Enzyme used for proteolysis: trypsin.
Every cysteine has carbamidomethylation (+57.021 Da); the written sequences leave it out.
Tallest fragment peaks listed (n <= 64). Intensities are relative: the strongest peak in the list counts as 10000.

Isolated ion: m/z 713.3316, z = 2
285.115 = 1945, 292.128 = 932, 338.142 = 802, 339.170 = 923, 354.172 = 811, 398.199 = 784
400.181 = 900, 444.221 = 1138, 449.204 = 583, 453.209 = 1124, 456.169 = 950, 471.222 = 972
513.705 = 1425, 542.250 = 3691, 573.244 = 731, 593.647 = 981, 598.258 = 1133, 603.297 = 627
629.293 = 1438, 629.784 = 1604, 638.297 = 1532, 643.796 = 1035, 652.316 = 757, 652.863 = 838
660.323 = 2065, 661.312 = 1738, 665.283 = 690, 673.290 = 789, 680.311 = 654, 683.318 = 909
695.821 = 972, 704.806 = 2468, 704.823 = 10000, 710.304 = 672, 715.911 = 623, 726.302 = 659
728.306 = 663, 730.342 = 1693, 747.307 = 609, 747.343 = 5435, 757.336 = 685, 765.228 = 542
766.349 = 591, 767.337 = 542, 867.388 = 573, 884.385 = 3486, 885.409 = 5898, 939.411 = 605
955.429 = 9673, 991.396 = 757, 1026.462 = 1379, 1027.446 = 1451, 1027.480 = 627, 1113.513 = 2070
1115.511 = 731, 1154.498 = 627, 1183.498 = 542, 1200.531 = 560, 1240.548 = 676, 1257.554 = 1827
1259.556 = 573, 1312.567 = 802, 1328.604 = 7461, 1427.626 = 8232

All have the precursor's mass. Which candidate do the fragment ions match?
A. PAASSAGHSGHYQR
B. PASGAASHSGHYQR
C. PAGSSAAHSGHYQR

C, i.e. PAGSSAAHSGHYQR. Count the b and y ions that match: 9 for A, 9 for B and 12 for C.

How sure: 99%
Identified fragments: precursor-NH3++ = 704.823, y13 = 1328.604, y6 = 747.343, b7 = 542.250, y10 = 1113.513, y5 = 660.323, y12 = 1257.554, b8-H2O = 661.312, y12++ = 629.293, b6-H2O = 453.209, b6 = 471.222, b5 = 400.181, y12-NH3 = 1240.548, y4 = 603.297, b9 = 766.349, y7-NH3 = 867.388, y11 = 1200.531